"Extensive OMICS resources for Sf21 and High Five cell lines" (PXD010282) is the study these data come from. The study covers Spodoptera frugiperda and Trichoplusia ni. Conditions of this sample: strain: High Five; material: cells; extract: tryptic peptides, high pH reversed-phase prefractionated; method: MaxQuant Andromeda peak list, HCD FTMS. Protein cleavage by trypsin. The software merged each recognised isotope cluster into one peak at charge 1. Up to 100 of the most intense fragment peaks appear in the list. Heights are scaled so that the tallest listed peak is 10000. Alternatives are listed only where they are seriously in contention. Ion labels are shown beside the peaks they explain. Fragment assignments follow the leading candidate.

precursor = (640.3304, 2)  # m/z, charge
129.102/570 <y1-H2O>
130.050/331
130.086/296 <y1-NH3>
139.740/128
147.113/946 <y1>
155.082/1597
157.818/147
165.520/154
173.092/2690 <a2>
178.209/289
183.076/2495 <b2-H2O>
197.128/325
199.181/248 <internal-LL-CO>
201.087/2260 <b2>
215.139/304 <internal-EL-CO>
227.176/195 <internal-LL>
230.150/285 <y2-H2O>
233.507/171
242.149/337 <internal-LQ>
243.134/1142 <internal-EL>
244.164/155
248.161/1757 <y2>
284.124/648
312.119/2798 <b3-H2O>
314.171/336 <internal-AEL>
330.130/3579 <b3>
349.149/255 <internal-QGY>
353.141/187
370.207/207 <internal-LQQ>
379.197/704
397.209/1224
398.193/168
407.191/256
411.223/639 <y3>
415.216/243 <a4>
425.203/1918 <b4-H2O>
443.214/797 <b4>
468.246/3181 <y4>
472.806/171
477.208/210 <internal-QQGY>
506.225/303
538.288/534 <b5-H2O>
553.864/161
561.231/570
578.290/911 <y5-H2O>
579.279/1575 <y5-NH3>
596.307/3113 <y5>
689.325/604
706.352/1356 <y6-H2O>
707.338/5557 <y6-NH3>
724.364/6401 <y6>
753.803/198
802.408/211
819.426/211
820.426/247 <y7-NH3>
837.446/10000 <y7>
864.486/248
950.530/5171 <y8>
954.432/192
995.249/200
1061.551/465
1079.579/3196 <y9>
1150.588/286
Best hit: EAELLQQGYTK - 99%
Monoisotopic mass: 1278.6456 Da; Matched intensity: 86%; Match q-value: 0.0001; Order not shown by the fragments: E1-A2